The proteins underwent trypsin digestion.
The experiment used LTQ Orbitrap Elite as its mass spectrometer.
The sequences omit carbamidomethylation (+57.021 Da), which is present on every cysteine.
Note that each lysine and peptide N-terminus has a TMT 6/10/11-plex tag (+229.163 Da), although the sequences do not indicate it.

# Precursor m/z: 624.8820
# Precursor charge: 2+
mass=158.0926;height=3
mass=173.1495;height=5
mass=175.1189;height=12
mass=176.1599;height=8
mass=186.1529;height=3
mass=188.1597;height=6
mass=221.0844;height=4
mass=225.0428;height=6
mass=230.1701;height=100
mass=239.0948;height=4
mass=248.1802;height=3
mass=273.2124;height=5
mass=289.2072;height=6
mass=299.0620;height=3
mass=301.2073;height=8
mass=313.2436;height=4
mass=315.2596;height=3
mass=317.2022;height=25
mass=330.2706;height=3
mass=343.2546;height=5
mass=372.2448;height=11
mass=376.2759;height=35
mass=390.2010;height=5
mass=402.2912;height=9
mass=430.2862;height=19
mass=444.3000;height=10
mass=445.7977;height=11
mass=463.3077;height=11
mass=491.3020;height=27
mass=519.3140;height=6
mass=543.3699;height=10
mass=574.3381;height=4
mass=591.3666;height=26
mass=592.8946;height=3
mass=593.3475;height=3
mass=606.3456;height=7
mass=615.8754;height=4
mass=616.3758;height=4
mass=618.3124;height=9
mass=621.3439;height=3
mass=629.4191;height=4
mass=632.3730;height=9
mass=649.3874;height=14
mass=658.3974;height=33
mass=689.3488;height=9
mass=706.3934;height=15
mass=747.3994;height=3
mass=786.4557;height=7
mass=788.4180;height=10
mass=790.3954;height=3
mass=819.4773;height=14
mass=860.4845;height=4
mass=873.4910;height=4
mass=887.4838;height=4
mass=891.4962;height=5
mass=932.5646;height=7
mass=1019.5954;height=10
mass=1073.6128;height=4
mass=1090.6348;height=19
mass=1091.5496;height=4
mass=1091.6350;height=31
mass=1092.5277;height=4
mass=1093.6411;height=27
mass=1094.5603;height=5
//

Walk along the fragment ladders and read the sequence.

Charge 2+ and m/z 624.8820 put the neutral mass of the precursor at 1247.749 Da.

From a start of water plus a proton (19.018), the y ions read from the C-terminal end:
y1 376.2759: +357.2581 = K(+229.16)
y2 463.3077: +87.0318 = S
y3 591.3666: +128.0589 = Q
y4 706.3934: +115.0268 = D
y5 819.4773: +113.0839 = L/I
y6 932.5646: +113.0873 = L/I
Between the last y ion and the whole peptide (MH+): 316.19 = S with the terminal +229.16

b series, read from the N-terminus, starting from a proton (1.007):
b1 317.2022: +316.1949 = S with the terminal +229.16
b2 430.2862: +113.0840 = L/I
b3 543.3699: +113.0837 = L/I
b4 658.3974: +115.0275 = D
b5 786.4557: +128.0583 = Q
b6 873.4910: +87.0353 = S
From the last b ion to the whole peptide (MH+, less water): 357.26 = K(+229.16)

It matches SILDQSK, which is 1247.749 Da by calculation. The masses do not tell L from I, so that choice is not read from the ladders.

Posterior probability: 0.99
Peaks accounted for:
230.1701 → intact tag
289.2072 → a1
317.2022 → b1
376.2759 → y1
402.2912 → a2
430.2862 → b2
463.3077 → y2
543.3699 → b3
574.3381 → y3-NH3
591.3666 → y3
615.8754 → prec-H2O++
616.3758 → prec-H2O++ M+1
658.3974 → b4
706.3934 → y4
786.4557 → b5
819.4773 → y5
873.4910 → b6
932.5646 → y6